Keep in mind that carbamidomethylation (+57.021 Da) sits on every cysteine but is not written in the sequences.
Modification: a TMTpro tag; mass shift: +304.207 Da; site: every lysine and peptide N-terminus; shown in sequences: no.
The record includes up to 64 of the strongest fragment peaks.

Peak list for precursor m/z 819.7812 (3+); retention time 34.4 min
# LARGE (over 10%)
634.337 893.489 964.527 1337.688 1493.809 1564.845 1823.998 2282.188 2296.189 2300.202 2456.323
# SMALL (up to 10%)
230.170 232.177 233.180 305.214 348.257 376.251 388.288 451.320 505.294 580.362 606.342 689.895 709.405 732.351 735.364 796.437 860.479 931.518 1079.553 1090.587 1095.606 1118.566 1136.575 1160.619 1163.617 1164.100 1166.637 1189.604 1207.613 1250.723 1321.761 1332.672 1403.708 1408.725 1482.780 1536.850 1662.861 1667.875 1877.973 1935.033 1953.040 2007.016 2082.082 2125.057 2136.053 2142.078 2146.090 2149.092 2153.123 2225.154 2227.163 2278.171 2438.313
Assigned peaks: y1 = 451.320; y2 = 580.362; y3 = 709.405; y4 = 796.437; y5 = 893.489; y6 = 964.527; y7 = 1079.553; y8 = 1136.575; y9 = 1207.613; y12 = 1823.998; y13 = 1953.040; y14 = 2082.082; b1 = 376.251; b2 = 505.294; b3 = 634.337; b6 = 1250.723; b7 = 1321.761; b8^2 = 689.895; b9 = 1493.809; b10 = 1564.845; b13 = 1877.973; b14 = 2007.016; y8-H2O = 1118.566; y9-H2O = 1189.604; y13-H2O = 1935.033; a1 = 348.257; a3 = 606.342; a10 = 1536.850; int. PSKAGD = 860.479; intact tag = 305.214
Best match: AEEPSKAGDAPSEEK
Confidence in the match: 99%
Monoisotopic mass: 2456.3216 Da
Explained intensity: 39%
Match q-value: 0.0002
Protein match: Neuromodulin (Gap43, P07936)
Protein positions: 99-113

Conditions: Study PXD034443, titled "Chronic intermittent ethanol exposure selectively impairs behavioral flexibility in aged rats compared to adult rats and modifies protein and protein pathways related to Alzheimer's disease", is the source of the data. Source species: Rattus norvegicus. Sample conditions: material: hippocampus; time: young adult (8 weeks old at start); tmt mix: ethanol gavage and water gavage rats; fraction: 14. Protease for the digest: trypsin. Spectra from Q Exactive HF.